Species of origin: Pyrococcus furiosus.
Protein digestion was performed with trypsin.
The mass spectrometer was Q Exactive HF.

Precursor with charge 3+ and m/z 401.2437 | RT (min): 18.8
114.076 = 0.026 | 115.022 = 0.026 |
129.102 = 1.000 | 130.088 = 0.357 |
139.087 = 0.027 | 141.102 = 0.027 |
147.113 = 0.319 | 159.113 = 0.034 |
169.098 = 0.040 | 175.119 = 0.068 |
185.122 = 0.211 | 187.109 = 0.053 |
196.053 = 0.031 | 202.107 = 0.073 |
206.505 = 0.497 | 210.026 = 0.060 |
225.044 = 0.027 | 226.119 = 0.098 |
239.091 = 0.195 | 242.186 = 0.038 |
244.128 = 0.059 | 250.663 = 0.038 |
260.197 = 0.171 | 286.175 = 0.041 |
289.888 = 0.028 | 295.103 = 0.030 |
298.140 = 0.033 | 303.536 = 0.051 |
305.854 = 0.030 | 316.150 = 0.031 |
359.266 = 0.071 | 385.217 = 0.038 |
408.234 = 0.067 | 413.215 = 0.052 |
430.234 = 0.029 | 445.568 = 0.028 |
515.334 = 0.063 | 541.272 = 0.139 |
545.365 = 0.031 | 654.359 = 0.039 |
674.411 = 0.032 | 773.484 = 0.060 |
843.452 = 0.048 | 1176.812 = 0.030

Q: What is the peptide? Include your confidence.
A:
1) GKDKVESVVLK (99%)

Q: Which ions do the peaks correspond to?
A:
  129.102 y1-H2O
  130.088 y1-NH3
  147.113 y1
  260.197 y2
  359.266 y3
  773.484 y7
  843.452 b8
  286.175 int SVV
  169.098 b2-NH3
  242.186 y2-H2O
  298.140 int VES-H2O
  674.411 y6
  545.365 y5
  316.150 int VES

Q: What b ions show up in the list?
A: b8.

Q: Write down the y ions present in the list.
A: y1, y2, y3, y5, y6 and y7.

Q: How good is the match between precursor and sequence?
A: Using the theoretical m/z of 401.2432, one obtains an error of +1.2 ppm.

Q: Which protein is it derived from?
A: Thioredoxin reductase (PF1422, Q8U108), residues 253 to 263; it is shared, with other genes numbering 1.